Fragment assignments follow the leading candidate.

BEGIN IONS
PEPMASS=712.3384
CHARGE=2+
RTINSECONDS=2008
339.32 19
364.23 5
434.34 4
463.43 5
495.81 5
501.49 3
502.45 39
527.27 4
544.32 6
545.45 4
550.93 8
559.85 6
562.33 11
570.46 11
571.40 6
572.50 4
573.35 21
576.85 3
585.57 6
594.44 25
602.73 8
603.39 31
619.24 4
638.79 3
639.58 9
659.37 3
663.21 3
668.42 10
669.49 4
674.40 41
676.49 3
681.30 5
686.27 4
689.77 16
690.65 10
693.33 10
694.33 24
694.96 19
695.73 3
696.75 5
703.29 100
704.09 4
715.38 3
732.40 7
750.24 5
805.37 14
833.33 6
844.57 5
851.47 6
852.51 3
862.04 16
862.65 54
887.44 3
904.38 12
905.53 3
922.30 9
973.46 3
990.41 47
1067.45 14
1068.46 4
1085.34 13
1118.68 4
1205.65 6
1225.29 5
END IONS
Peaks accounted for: y3 = 339.32, b4 = 434.34, y9 2+ = 495.81, y4 = 502.45, b5-H2O = 544.32, y10 2+ = 559.85, b5 = 562.33, y5 = 573.35, y11-H2O 2+ = 594.44, y11 2+ = 603.39, b6 = 619.24, y6 = 674.40, precursor-H2O 2+ = 703.29, b7-H2O = 732.40, b7 = 750.24, y7 = 805.37, b8-H2O = 833.33, y8-H2O = 844.57, b8 = 851.47, b8 13C = 852.51, y8 = 862.65, b9-H2O = 904.38, b9 = 922.30, y9-NH3 = 973.46, y9 = 990.41, b10-H2O = 1067.45, b10 = 1085.34, y10 = 1118.68, y11 = 1205.65
Potential peptides:
- FASQQGMTAYGTR[Label:13C(6)]	0.99
Modifications: a heavy SILAC label on R13 | Theoretical neutral mass: 1422.6657 Da | Explained intensity: 69% | Backbone bonds with an ion: 9 of 12 | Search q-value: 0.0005 | Protein: Calponin-1 (Cnn1, Q08091) | Order taken from the database: F1-A2, G11-R13

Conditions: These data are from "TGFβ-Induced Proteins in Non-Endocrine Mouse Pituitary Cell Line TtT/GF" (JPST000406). The sample originates from Mus musculus. Peptides were generated by digestion with trypsin. The instrument used was LTQ Orbitrap. MS2 resolution: low (0.5 m/z tolerance).